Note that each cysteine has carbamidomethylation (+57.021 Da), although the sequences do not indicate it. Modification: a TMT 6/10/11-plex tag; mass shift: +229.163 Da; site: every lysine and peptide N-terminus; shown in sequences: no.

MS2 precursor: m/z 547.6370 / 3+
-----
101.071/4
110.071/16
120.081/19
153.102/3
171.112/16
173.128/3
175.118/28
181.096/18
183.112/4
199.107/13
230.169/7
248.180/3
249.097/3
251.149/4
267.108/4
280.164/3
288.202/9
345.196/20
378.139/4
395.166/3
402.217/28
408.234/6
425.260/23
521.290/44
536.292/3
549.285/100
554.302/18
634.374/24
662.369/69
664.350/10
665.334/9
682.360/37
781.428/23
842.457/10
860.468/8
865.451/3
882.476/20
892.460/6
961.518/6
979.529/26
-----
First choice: N(deam)GFLPTVQEHLR
Estimated confidence: 0.99
Lower-ranked matches: none found
Modifications: deamidation on N1
Chemical formula: C71[13C]4H118N19[15N]O21
Calculated monoisotopic mass: 1639.8885 Da
Precursor mass error: +0.4 ppm
Source protein: Myotrophin (NEMVEDRAFT_v1g236771, A7RZ60)
Residues: 20-31
Taxon: Nematostella vectensis
Precursor neutral mass: 1639.889 Da
What each peak is:
-----
101.071/4 imm Q
110.071/16 imm H
120.081/19 imm F
153.102/3 ?
171.112/16 int(PT-28)
173.128/3 ?
175.118/28 y(1)
181.096/18 int(PT-18)
183.112/4 ?
199.107/13 int(PT)
230.169/7 tag ion
248.180/3 ?
249.097/3 int(EH-18)
251.149/4 int(HL)
267.108/4 int(EH)
280.164/3 ?
288.202/9 y(2)
345.196/20 b(1)
378.139/4 ?
395.166/3 int(QEH)
402.217/28 b(2)
408.234/6 y(3)-17
425.260/23 y(3)
521.290/44 a(3)
536.292/3 y(4)-18
549.285/100 b(3)
554.302/18 y(4)
634.374/24 a(4)
662.369/69 b(4)
664.350/10 y(5)-18
665.334/9 y(5)-17
682.360/37 y(5)
781.428/23 y(6)
842.457/10 b(6)-18
860.468/8 b(6)
865.451/3 y(7)-17
882.476/20 y(7)
892.460/6 ?
961.518/6 y(8)-18
979.529/26 y(8)
-----

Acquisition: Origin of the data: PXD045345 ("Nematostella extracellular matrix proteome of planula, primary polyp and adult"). Derived from Nematostella vectensis. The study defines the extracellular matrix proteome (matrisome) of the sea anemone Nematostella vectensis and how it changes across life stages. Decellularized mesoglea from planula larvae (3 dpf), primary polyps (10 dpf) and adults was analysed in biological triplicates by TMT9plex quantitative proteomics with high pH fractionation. Digestion: trypsin. Data were collected on Q Exactive.